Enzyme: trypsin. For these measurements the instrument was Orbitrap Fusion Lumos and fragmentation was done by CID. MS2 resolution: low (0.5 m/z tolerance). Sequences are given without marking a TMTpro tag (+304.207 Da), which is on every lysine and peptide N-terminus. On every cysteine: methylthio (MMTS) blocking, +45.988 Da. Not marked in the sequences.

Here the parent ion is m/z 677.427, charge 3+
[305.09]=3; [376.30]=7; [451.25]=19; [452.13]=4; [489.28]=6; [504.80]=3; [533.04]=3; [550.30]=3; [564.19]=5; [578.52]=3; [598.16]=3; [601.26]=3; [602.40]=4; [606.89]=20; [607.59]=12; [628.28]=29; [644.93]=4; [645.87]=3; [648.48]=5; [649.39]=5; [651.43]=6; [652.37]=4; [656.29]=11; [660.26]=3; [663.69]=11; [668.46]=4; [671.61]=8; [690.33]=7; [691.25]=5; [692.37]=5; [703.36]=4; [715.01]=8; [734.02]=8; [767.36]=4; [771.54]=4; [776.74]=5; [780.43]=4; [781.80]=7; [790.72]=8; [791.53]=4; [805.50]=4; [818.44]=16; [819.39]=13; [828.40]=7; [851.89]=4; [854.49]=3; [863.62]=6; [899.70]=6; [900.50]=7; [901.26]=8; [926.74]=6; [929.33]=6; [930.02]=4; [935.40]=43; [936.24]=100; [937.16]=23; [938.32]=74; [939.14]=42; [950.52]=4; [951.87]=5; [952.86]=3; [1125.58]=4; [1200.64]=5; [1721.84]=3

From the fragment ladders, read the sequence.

At charge 3+, a precursor m/z of 677.427 gives a neutral mass of 2029.259 Da.

The y series is read from the C-terminus and starts from water plus a proton (19.018):
y1 451.25: +432.23 = K(+304.21)
y2 564.19: +112.94 = L/I
y3 651.43: +87.24 = S
y4 780.43: +129.00 = E
Remaining mass between the last y ion and MH+: 1249.84 = a stretch of undetermined residues

Start at 1.007 (a proton) and follow the b series from the N-terminus:
b1 376.30: +375.29 = A with the terminal +304.21
b2 489.28: +112.98 = L/I
b3 602.40: +113.12 = L/I
b4 703.36: +100.96 = T
b5 818.44: +115.08 = D

From b 818.44, y 780.43 and the neutral mass: 432.40 = K(+304.21)

So the match is ALLTDKESLK, and its mass works out to 2029.260 Da. Note that the steps do not separate L from I.

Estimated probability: 0.99
Fragment annotation: 376.30 (b1), 451.25 (y1), 452.13 (y1 isotope), 489.28 (b2), 564.19 (y2), 602.40 (b3), 606.89 (y5^2+), 651.43 (y3), 671.61 (prec-H2O^3+), 690.33 (b7^2+), 703.36 (b4), 715.01 (y7^2+), 734.02 (b8^2+), 771.54 (y8^2+), 780.43 (y4), 790.72 (b9^2+), 818.44 (b5)